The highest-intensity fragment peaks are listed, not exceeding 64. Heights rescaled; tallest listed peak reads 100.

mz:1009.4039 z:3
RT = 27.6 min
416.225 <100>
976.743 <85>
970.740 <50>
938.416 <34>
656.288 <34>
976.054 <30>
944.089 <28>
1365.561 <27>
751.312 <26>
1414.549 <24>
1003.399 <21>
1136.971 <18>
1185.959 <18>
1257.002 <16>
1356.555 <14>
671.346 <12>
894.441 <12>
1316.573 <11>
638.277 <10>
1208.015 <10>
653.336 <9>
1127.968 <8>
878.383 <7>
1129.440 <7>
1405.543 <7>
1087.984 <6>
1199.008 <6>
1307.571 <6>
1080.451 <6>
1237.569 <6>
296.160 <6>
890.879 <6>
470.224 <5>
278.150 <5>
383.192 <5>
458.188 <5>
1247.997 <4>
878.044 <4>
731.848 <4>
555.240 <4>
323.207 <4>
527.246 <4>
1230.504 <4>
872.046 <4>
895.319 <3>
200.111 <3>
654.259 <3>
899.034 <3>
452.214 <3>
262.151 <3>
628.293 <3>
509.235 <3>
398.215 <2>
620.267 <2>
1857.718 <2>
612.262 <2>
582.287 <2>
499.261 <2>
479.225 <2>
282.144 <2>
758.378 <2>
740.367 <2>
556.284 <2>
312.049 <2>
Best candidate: TPPSSGEPPKSGDRS[+79.9663]GYSS[+79.9663]PGSPGT[+79.9663]PGSR, 0.65 / TPPSSGEPPKSGDRS[+79.9663]GYS[+79.9663]SPGSPGT[+79.9663]PGSR, 0.25
What each peak is for the first candidate: 262.151 -> y2, 416.225 -> y4, 654.259 -> y6, 751.312 -> y7, 895.319 -> y16++, 1185.959 -> y22++, 1414.549 -> y27++, 296.160 -> b3, 383.192 -> b4, 470.224 -> b5, 527.246 -> b6, 656.288 -> b7, 1237.569 -> b13, 890.879 -> b17++, 398.215 -> y4-H2O, 499.261 -> y5-H3PO4, 556.284 -> y6-H3PO4, 653.336 -> y7-H3PO4, 740.367 -> y8-H3PO4, 894.441 -> y10-H3PO4, 1136.971 -> y22-H3PO4++, 1365.561 -> y27-H3PO4++, 1405.543 -> y27-H2O++, 278.150 -> b3-H2O, 452.214 -> b5-H2O, 509.235 -> b6-H2O, 638.277 -> b7-H2O, 731.848 -> b15-H3PO4++, 1129.440 -> b22-H2O++, 1257.002 -> b25-H3PO4++, 628.293 -> a7, 976.743 -> precursor-H3PO4+++, 1003.399 -> precursor-H2O+++, 282.144 -> int PPS, 323.207 -> int PPK, 458.188 -> int PSSGE, 555.240 -> int PPSSGE, 582.287 -> int PPKSGD

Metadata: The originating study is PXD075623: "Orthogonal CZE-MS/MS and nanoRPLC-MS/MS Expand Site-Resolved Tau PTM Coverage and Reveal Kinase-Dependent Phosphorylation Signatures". The biological material was derived from Homo sapiens. Experimental condition: material: recombinant tau protein; treatment: GSK3β in vitro phosphorylation; tau isoform: 2N4R. The enzyme used for digestion was trypsin. Precursors were fragmented using HCD; instrument: Orbitrap Exploris 480.